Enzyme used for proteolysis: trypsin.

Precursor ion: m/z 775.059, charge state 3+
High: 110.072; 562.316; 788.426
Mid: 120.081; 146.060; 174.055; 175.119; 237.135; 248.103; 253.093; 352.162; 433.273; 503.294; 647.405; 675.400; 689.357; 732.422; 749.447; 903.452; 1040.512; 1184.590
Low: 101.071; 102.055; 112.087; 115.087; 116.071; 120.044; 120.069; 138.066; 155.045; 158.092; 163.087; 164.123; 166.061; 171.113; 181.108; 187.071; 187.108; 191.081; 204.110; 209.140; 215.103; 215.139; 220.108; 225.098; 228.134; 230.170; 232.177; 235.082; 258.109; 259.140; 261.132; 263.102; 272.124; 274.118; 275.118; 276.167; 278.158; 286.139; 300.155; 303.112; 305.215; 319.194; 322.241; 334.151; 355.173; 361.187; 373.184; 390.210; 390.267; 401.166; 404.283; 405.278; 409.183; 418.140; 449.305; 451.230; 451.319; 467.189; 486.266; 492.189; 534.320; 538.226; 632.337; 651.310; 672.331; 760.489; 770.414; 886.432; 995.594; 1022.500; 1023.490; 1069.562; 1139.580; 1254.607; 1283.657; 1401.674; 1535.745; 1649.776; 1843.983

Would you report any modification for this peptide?
Yes; a TMTpro tag on the N-terminus and oxidation to kynurenine on W5.

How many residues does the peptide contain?
17 residues.

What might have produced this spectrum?
(+304.21)-QEIGW(+3.99)FDVHDVGELNTR [0.90]

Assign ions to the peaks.
175.12: y1 +R
276.17: y2 +T
390.21: y3 +N
503.29: y4 +L
632.34: y5 +E
689.36: y6 +G
788.43: y7 +V
903.45: y8 +D
1040.51: y9 +H
1139.58: y10 +V
1254.61: y11 +D
1401.67: y12 +F
433.27: b1 +(+304.21)-Q
562.32: b2 +E
675.40: b3 +I
732.42: b4 +G
1069.56: b6 +W(+3.99)F
1184.59: b7 +D
1283.66: b8 +V
1535.75: b10 +HD
158.09: y1-NH3
259.14: y2-NH3
373.18: y3-NH3
486.27: y4-NH3
672.33: y6-NH3
770.41: y7-H2O
886.43: y8-NH3
1022.50: y9-H2O
1023.49: y9-NH3
405.28: a1
534.32: a2
647.41: a3
171.11: internal IG
187.07: internal GE
187.11: internal DV-CO
209.14: internal VH-CO
215.10: internal DV
220.11: internal GW(+3.99)-CO
225.10: internal HD-CO
228.13: internal LN
237.14: internal VH
248.10: internal GW(+3.99)
253.09: internal HD
263.10: internal FD
272.12: internal DVG
286.14: internal VGE
300.16: internal EIG
352.16: internal DVH
361.19: internal IGW(+3.99)
401.17: internal DVGE
409.18: internal HDVG
451.23: internal VHDV
467.19: internal DVHD
101.07: Q immonium
102.06: E immonium
110.07: H immonium
112.09: R-NH3 immonium
120.08: F immonium
305.22: cleaved tag